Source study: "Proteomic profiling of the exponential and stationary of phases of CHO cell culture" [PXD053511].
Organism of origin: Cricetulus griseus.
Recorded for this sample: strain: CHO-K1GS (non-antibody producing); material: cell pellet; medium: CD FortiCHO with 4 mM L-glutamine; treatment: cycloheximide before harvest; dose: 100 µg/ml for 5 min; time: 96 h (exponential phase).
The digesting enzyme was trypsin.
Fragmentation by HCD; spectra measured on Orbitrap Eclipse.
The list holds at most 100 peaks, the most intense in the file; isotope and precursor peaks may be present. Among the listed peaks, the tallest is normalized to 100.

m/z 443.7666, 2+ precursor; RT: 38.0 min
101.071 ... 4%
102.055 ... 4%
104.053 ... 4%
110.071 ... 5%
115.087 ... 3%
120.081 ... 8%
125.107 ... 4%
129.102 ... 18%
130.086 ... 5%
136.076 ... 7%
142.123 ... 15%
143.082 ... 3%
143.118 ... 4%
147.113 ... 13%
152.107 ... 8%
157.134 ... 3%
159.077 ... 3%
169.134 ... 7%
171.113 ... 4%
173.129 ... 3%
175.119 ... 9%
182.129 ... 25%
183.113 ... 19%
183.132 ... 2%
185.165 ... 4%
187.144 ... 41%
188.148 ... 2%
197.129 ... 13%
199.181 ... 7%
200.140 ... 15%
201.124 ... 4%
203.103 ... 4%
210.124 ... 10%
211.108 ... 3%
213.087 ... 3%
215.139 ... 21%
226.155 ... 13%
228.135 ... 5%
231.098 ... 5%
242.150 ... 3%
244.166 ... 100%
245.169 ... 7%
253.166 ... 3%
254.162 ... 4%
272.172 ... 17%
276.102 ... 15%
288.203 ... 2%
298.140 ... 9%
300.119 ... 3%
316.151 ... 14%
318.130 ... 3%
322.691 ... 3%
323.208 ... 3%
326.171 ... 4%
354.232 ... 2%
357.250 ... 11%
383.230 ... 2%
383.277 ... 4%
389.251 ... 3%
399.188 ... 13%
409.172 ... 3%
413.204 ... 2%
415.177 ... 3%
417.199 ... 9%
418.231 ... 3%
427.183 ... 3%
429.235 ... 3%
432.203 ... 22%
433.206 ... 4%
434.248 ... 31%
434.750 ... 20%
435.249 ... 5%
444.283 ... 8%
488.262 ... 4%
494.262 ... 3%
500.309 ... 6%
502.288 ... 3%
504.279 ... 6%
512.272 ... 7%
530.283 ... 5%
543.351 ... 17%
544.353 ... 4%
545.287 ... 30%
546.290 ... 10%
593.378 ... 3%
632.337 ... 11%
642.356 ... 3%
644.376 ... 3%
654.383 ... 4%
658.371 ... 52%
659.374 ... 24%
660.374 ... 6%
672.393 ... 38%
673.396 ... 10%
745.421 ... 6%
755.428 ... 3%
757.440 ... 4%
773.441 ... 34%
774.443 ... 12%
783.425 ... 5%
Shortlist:
1) LTESVIPK, probability 99%
Modified residues: none
Precursor mass error: +1.7 ppm
Matched intensity: 44%
Backbone bonds with an ion: 6 of 7
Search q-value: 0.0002
Protein: Lysosomal acid phosphatase (Acp2, G3GYK2)
Stretches of unproven order: S4-V5
Peak labels: 102.055 [imm. E], 129.102 [y1-H2O], 130.086 [y1-NH3], 147.113 [y1], 187.144 [a2], 188.148 [a2 iso1], 197.129 [b2-H2O], 215.139 [b2], 226.155 [y2-H2O], 244.166 [y2], 245.169 [y2 iso1], 298.140 [internal ESV-H2O], 300.119 [internal TES-H2O], 316.151 [internal ESV], 318.130 [internal TES], 326.171 [b3-H2O], 357.250 [y3], 413.204 [b4-H2O], 417.199 [internal TESV], 429.235 [internal ESVI], 502.288 [a5], 512.272 [b5-H2O], 530.283 [b5], 543.351 [y5], 544.353 [y5 iso1], 654.383 [y6-H2O], 672.393 [y6], 673.396 [y6 iso1], 755.428 [y7-H2O], 773.441 [y7], 774.443 [y7 iso1]